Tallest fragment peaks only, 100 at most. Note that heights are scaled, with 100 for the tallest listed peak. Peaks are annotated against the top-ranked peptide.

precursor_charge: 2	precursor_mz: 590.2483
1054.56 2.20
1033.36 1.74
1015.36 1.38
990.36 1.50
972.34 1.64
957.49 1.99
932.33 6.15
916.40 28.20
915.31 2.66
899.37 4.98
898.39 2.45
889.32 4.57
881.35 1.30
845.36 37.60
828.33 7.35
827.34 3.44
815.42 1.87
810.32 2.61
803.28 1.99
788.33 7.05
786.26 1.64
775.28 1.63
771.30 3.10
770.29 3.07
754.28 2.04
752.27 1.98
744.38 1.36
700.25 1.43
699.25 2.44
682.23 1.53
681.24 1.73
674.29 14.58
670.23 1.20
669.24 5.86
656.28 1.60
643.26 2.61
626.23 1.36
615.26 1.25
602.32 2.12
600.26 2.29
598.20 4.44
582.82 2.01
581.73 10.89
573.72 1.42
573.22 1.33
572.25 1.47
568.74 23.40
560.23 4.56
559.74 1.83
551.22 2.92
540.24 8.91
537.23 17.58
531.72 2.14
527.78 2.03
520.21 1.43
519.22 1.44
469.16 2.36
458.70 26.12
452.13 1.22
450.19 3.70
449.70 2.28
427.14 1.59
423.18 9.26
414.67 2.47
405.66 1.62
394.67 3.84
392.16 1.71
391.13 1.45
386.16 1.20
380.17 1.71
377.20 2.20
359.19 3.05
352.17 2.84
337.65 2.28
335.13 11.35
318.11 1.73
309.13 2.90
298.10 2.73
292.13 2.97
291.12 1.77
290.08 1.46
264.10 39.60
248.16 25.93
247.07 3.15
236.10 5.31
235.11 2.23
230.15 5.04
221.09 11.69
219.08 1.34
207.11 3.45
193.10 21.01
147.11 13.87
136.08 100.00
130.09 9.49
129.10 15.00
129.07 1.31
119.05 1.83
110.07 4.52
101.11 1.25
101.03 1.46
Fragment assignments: y1 at 147.11, y2 at 248.16, y3 at 377.20, y4 at 537.23, y5 at 674.29, y5(2+) at 337.65, y6 at 788.33, y6(2+) at 394.67, y7 at 845.36, y7(2+) at 423.18, y8 at 916.40, y8(2+) at 458.70, y9(2+) at 540.24, b1 at 101.03, b2 at 264.10, b3 at 335.13, b4 at 392.16, b6 at 643.26, b7 at 803.28, b8 at 932.33, y1-H2O at 129.10, y1-NH3 at 130.09, y2-H2O at 230.15, y3-H2O at 359.19, y4-H2O at 519.22, y4-NH3 at 520.21, y5-H2O at 656.28, y6-NH3(2+) at 386.16, y7-H2O at 827.34, y7-NH3 at 828.33, y7-NH3(2+) at 414.67, y8-NH3 at 899.37, y8-H2O(2+) at 449.70, y8-NH3(2+) at 450.19, y9-NH3(2+) at 531.72, b6-NH3 at 626.23, b7-NH3 at 786.26, b8-NH3 at 915.31, a2 at 236.10, a6 at 615.26, prec-NH3(2+) at 581.73, int AG at 129.07, int YA-CO at 207.11, int YA at 235.11, int C[Carbamidomethyl]E at 290.08, int YAG at 292.13, int HC[Carbamidomethyl] at 298.10, int GNH at 309.13, int AGNH at 380.17, int C[Carbamidomethyl]ET at 391.13, int HC[Carbamidomethyl]E at 427.14, int GNHC[Carbamidomethyl] at 469.16, immonium K at 101.11, immonium H at 110.07, immonium Y at 136.08
Shortlist: {"[Carbamyl]-GYAGNHC[Carbamidomethyl]ETK": "99%"}
PTMs: carbamylation on the N-terminus and carbamidomethylation on C7
Theoretical neutral mass: 1178.4775 Da
Matched intensity: 76%
From protein: Lactadherin (MFGE8, Q08431)
Location: 60-69
Residues the ladder does not order: none

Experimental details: Sampled organism(s): Homo sapiens. Digested with trypsin. Fragmented using HCD.